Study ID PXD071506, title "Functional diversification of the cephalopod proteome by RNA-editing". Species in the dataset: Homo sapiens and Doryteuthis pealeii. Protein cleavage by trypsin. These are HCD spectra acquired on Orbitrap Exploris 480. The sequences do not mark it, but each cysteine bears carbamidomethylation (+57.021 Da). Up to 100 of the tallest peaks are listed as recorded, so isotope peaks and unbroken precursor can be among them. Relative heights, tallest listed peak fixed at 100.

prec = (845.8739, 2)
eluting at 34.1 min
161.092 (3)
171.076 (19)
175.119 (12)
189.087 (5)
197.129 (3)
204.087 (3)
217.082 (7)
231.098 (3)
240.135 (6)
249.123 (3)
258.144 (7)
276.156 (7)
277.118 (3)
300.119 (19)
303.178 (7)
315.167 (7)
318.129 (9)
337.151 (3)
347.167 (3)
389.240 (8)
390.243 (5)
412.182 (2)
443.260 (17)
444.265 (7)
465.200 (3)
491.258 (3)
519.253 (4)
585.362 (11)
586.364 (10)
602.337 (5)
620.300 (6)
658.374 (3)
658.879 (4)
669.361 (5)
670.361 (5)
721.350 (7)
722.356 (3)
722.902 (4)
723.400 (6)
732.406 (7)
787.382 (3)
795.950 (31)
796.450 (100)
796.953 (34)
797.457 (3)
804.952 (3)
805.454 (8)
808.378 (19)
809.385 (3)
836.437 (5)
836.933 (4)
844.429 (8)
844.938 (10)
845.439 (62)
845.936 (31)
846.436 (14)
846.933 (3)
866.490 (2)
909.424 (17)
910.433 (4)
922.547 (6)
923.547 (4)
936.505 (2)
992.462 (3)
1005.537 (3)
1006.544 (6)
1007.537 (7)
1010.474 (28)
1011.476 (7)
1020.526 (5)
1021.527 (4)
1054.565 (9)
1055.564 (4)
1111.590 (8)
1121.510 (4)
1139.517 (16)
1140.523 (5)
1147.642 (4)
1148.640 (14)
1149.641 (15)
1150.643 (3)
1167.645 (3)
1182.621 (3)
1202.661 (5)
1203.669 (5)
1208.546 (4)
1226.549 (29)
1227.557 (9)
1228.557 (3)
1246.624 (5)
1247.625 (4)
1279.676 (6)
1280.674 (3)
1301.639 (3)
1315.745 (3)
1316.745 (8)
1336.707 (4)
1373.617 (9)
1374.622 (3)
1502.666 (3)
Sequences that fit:
1. STEFSETTSTTSEQR: high
Molecular formula: C67H107N19O32 | Calculated monoisotopic mass: 1689.7330 Da | Error: +0.2 ppm | Matched intensity: 30% | Bonds covered: 12 of 14 | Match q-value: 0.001 | Protein: Clathrin assembly protein AP180 (AP180, Q9U6M6) | Position in protein: 359-373
Assignments:
161.092,a2
171.076,b2-H2O
175.119,y1
189.087,b2
300.119,b3-H2O
303.178,y2
318.129,b3
465.200,b4
519.253,y4
620.300,y5
721.350,y6
722.356,y6 iso1
808.378,y7
809.385,y7 iso1
909.424,y8
910.433,y8 iso1
992.462,y9-H2O
1010.474,y9
1011.476,y9 iso1
1121.510,y10-H2O
1139.517,y10
1140.523,y10 iso1
1208.546,y11-H2O
1226.549,y11
1227.557,y11 iso1
1228.557,y11 iso2
1373.617,y12
1374.622,y12 iso1
1502.666,y13